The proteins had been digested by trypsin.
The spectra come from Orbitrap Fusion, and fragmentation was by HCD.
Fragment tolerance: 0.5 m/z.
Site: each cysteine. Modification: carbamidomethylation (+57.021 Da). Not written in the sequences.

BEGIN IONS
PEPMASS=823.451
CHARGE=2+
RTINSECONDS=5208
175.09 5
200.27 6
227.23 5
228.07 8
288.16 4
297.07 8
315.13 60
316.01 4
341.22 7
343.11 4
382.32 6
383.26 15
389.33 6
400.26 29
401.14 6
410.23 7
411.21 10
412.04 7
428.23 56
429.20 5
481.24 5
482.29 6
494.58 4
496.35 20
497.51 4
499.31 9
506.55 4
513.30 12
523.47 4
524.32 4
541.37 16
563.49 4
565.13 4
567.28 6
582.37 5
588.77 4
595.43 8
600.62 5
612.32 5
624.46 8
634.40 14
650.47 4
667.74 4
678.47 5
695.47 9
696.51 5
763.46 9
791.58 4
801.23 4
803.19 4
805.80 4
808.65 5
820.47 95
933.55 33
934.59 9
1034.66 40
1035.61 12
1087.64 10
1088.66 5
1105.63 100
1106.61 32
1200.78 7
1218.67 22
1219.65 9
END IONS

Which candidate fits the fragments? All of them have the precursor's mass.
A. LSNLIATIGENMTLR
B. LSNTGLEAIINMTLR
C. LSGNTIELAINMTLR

The answer is A. Series b and y, matched ions: 15 for A, 5 for B and 5 for C.

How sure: very high
Fragment assignments:
  1105.63 y10
  820.47 y7
  315.13 b3
  428.23 b4
  1034.66 y9
  933.55 y8
  1106.61 y10 isotope
  400.26 a4
  1218.67 y11
  541.37 b5
  634.40 y5
  513.30 a5
  1035.61 y9 isotope
  1087.64 y10-H2O
  411.21 b4-NH3
  1219.65 y11 isotope
  695.47 b7-H2O
  934.59 y8 isotope
  763.46 y6
  297.07 b3-H2O
  595.43 b6-NH3
  410.23 b4-H2O
  1200.78 y11-H2O
  389.33 y3
  429.20 b4 isotope
  612.32 b6
  175.09 y1
  808.65 b8-H2O
  288.16 y2
  524.32 b5-NH3
  523.47 b5-H2O